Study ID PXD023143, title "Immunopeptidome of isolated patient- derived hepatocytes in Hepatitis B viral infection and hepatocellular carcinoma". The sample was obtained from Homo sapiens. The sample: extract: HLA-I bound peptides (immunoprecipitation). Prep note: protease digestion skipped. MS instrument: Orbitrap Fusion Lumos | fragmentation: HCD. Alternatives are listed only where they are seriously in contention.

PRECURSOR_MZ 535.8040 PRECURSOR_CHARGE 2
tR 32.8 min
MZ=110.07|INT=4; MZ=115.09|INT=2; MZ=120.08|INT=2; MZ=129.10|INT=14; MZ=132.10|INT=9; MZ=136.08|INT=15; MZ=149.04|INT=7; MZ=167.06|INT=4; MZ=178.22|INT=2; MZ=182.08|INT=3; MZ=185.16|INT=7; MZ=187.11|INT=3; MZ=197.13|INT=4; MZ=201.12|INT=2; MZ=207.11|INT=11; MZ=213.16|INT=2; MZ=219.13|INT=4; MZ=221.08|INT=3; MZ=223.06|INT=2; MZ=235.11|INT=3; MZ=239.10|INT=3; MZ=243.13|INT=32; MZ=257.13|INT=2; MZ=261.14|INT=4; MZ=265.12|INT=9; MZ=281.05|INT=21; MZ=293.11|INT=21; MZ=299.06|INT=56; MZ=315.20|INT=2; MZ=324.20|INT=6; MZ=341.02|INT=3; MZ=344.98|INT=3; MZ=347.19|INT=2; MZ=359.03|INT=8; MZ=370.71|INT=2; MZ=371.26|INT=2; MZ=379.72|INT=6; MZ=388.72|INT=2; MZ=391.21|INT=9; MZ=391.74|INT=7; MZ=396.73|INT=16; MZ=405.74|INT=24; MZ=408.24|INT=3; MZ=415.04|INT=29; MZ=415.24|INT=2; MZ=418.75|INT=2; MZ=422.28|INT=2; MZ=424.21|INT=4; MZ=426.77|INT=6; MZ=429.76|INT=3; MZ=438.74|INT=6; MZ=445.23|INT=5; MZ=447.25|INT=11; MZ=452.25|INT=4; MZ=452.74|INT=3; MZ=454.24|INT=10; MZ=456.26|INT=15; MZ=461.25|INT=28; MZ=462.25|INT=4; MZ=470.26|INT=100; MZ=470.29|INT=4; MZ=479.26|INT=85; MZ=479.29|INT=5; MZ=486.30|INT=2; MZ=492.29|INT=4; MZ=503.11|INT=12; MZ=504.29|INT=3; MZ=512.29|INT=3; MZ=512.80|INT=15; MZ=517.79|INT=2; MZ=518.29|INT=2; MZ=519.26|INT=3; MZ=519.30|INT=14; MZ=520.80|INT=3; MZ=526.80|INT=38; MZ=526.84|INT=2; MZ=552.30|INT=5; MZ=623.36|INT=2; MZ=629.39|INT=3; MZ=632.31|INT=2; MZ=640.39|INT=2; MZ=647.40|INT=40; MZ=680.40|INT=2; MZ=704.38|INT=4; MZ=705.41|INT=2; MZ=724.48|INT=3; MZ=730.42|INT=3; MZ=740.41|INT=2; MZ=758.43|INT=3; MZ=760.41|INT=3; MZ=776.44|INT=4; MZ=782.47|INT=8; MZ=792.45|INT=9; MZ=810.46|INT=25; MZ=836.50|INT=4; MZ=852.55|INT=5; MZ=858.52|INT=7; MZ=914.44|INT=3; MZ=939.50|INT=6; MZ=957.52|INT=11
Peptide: SFRKKYEL [high, 99%]
Molecular formula: C50H79N13O13 | Calculated mass: 1069.5920 Da | Share of listed intensity explained: 49% | Backbone bonds with an ion: 7 of 7 | Protein match: Phosphatidylethanolamine-binding protein 1 (PEBP1, P30086)
Fragment assignments: immonium F = 120.08; y1 = 132.10; immonium Y = 136.08; a2 = 207.11; b2 = 235.11; y2-18 = 243.13; y2 = 261.14; internal-YE-28 = 265.12; internal-YE = 293.11; b5-18^2+ = 315.20; b5^2+ = 324.20; b3 = 391.21; b6-18^2+ = 396.73; b6^2+ = 405.74; y6^2+ = 418.75; y3 = 424.21; b7-18^2+ = 461.25; b7^2+ = 470.26; y7^2+ = 492.29; b4 = 519.30; precursor-18^2+ = 526.80; y4 = 552.30; b5-18 = 629.39; b5 = 647.40; y5 = 680.40; a6 = 782.47; b6-18 = 792.45; b6 = 810.46; y6 = 836.50; b7 = 939.50
Probably mixed in: VLKRQVQSL, 2+, precursor 535.84. Ions: b2 = 213.16; y2 = 219.13; y3 = 347.19; b6 = 724.48; y6 = 730.42; b7 = 852.55; y7 = 858.52